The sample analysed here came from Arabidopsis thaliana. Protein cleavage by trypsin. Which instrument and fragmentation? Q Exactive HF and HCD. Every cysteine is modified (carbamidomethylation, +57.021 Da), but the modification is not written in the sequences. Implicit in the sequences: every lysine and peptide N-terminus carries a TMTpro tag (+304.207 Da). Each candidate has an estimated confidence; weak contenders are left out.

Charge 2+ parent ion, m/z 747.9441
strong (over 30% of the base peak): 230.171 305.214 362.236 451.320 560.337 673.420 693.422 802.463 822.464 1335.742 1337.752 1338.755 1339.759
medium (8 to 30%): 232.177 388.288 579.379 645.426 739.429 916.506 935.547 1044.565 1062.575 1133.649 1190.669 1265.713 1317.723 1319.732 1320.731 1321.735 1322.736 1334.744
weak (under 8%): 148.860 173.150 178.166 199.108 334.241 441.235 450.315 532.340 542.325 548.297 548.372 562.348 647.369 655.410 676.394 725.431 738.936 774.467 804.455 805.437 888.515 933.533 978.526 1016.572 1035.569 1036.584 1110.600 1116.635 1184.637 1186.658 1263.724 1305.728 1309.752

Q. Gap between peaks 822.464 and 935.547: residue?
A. The residue mass of leucine or isoleucine (L/I) is 113.084, which matches the gap of 113.083.

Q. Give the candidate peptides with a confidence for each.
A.
1) GPTLENQK - very strong

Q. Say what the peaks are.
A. {"451.320": "y1", "579.379": "y2", "693.422": "y3", "822.464": "y4", "935.547": "y5", "1133.649": "y7", "362.236": "b1", "560.337": "b3", "673.420": "b4", "802.463": "b5", "916.506": "b6", "1044.565": "b7", "562.348": "y2-NH3", "676.394": "y3-NH3", "804.455": "y4-H2O", "805.437": "y4-NH3", "542.325": "b3-H2O", "655.410": "b4-H2O", "334.241": "a1", "532.340": "a3", "645.426": "a4", "774.467": "a5", "888.515": "a6", "1016.572": "a7", "738.936": "prec-H2O++", "739.429": "prec-NH3++", "199.108": "internal PT", "441.235": "internal PTLE", "305.214": "intact tag"}

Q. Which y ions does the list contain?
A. y1, y2, y3, y4, y5 and y7.

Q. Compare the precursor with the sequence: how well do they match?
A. From the calculated m/z, 747.9422, an error of +2.5 ppm follows.

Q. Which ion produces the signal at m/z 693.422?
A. m/z: 693.422 | Ion: y3 | Description: the last 3 residues (NQK), charge 1+

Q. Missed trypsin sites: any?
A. None were missed.